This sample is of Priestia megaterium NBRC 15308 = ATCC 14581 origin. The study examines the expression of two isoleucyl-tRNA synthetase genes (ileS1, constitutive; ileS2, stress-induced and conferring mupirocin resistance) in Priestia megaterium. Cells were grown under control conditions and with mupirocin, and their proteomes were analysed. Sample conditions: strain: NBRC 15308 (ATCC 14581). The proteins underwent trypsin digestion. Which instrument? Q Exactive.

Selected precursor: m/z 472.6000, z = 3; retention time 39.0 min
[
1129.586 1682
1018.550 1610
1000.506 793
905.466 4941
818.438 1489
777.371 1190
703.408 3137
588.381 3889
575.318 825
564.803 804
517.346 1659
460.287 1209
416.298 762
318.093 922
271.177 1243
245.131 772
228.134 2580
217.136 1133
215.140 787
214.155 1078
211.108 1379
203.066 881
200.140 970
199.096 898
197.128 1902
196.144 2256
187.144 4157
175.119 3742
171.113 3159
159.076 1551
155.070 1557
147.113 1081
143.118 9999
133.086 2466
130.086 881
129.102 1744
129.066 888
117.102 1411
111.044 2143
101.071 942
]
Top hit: GLVQISDDATLRK, probability 0.99
Modifications: none; Error: +0.1 ppm; Explained intensity: 65%; Bonds covered: 9 of 12; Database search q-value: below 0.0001; From protein: Aspartyl/glutamyl-tRNA(Asn/Gln) amidotransferase subunit B (gatB, A0A0B6AYD2); Organism: Priestia megaterium; Order taken from the database: G1-L2, V3-Q4, L11-R12
Peak annotations:
| m/z | ion |
|---|---|
| 143.118 | a2+ |
| 905.466 | y8+ |
| 187.144 | internal-TL-CO |
| 588.381 | y5+ |
| 171.113 | b2+ |
| 703.408 | y6+ |
| 228.134 | internal-VQ |
| 197.128 | internal-TL-H2O |
| 129.102 | y1-H2O+ |
| 1129.586 | y10-NH3+ |
| 517.346 | y4+ |
| 1018.550 | y9+ |
| 818.438 | y7+ |
| 147.113 | y1+ |
| 200.140 | y3-NH3++ |
| 101.071 | imm(Q) |
| 318.093 | internal-SDD |
| 130.086 | y1-NH3+ |
| 203.066 | internal-SD |
| 564.803 | y10-H2O++ |
| 215.140 | internal-TL |
| 416.298 | y3+ |